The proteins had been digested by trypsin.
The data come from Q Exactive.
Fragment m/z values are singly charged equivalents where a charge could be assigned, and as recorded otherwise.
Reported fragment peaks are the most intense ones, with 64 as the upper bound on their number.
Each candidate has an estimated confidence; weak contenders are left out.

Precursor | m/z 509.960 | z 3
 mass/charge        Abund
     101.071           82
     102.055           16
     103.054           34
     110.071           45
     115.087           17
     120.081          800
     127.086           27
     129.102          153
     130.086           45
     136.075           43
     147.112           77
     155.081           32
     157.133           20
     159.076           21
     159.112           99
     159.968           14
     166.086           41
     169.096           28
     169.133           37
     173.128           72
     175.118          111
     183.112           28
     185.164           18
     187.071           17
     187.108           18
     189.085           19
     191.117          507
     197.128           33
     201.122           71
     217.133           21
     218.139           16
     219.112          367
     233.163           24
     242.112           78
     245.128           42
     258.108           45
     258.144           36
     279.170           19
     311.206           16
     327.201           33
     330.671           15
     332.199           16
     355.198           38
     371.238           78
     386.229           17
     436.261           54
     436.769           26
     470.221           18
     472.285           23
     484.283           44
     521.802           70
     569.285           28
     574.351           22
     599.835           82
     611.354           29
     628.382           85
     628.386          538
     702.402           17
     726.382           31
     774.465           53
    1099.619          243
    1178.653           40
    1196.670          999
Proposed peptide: AFLPGSLVDTRPVR
Estimated confidence: confident
Modifications: none; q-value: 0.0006; Observed mass: 1526.858 Da
What each peak is: imm. F = 120.081, PG-CO internal = 127.086, PG internal = 155.081, PV-CO internal = 169.133, SL-CO internal = 173.128, y1 = 175.118, SL-H2O internal = 183.112, a2 = 191.117, PV internal = 197.128, SL internal = 201.122, b2 = 219.112, PGS internal = 242.112, GSL internal = 258.144, b3 = 332.199, LPGS internal = 355.198, y3 = 371.238, y9++ = 521.802, y5-NH3 = 611.354, y5 = 628.386, y6-NH3 = 726.382, y10 = 1099.619, y11-H2O = 1178.653, y11 = 1196.670